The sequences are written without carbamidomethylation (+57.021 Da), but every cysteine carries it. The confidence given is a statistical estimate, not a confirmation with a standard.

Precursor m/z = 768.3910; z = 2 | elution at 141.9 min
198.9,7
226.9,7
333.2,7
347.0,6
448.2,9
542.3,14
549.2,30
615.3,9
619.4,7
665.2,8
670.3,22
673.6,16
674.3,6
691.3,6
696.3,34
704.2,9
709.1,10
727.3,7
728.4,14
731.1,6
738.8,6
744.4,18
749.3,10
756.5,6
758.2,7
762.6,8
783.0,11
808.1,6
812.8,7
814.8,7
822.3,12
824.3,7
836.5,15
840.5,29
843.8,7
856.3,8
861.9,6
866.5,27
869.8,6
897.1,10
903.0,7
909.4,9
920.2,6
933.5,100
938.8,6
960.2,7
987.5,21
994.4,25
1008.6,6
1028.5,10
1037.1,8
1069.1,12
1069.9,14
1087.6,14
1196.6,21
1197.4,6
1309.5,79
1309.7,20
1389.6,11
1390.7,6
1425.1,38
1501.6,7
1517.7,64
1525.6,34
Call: IIISDGAGLFTWDK [almost certain]
PTMs: none | Elemental formula: C72H110N16O21 | Calculated mass: 1534.8031 Da | Precursor mass error: -23.2 ppm | Intensity explained: 35% | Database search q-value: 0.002 | Source protein: Conserved uncharacterized protein (TOL2_C09990, K0N4X0) | Residues: 132-145 | Measured neutral mass: 1534.767 Da
Annotation:
198.9,7 unknown
226.9,7 unknown
333.2,7 unknown
347.0,6 unknown
448.2,9 y(3)
542.3,14 b(5)
549.2,30 y(4)
615.3,9 unknown
619.4,7 unknown
665.2,8 unknown
670.3,22 b(7)
673.6,16 unknown
674.3,6 unknown
691.3,6 unknown
696.3,34 y(5)
704.2,9 unknown
709.1,10 unknown
727.3,7 b(8)
728.4,14 unknown
731.1,6 unknown
738.8,6 unknown
744.4,18 unknown
749.3,10 unknown
756.5,6 unknown
758.2,7 unknown
762.6,8 unknown
783.0,11 unknown
808.1,6 unknown
812.8,7 unknown
814.8,7 unknown
822.3,12 unknown
824.3,7 unknown
836.5,15 unknown
840.5,29 b(9)
843.8,7 unknown
856.3,8 unknown
861.9,6 unknown
866.5,27 y(7)
869.8,6 unknown
897.1,10 unknown
903.0,7 unknown
909.4,9 unknown
920.2,6 unknown
933.5,100 unknown
938.8,6 unknown
960.2,7 unknown
987.5,21 b(10)
994.4,25 y(9)
1008.6,6 unknown
1028.5,10 unknown
1037.1,8 unknown
1069.1,12 unknown
1069.9,14 unknown
1087.6,14 unknown
1196.6,21 y(11)
1197.4,6 y(11) M+1
1309.5,79 y(12)
1309.7,20 unknown
1389.6,11 b(13)
1390.7,6 b(13) M+1
1425.1,38 unknown
1501.6,7 unknown
1517.7,64 unknown
1525.6,34 unknown

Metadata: The sample was taken from Desulfobacula toluolica Tol2. Sample conditions: strain: Tol2; material: cells. Proteolysis: trypsin. MS used: Bruker Daltonics amaZon series. Fragment tolerance: 0.5 m/z.